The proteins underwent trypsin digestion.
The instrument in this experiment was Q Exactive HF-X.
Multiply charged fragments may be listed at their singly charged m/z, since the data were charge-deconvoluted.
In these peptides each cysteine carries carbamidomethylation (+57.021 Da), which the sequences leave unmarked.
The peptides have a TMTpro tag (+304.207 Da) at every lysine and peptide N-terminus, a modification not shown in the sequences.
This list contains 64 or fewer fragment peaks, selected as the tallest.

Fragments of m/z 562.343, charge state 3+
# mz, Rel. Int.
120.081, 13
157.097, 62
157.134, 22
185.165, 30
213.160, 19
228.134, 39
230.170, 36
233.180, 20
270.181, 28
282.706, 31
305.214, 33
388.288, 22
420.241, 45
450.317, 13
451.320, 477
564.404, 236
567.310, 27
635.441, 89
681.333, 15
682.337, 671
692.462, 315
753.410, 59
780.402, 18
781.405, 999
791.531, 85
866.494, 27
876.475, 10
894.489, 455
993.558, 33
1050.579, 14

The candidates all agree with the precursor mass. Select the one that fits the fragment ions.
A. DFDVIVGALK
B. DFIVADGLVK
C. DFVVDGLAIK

DFDVIVGALK, labeled A. The matched b and y ions number 13 for A, 3 for B and 7 for C.

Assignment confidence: firm, 99%
Assigned peaks: 120.081 is imm F, 157.097 is internal VG, 185.165 is internal VI-CO, 213.160 is internal VI, 228.134 is internal VGA, 270.181 is internal IVG, 282.706 is y2++, 305.214 is tag ion, 420.241 is b1+, 451.320 is y1+, 564.404 is y2+, 567.310 is b2+, 635.441 is y3+, 682.337 is b3+, 692.462 is y4+, 753.410 is a4+, 781.405 is b4+, 791.531 is y5+, 866.494 is a5+, 876.475 is b5-H2O+, 894.489 is b5+, 993.558 is b6+, 1050.579 is b7+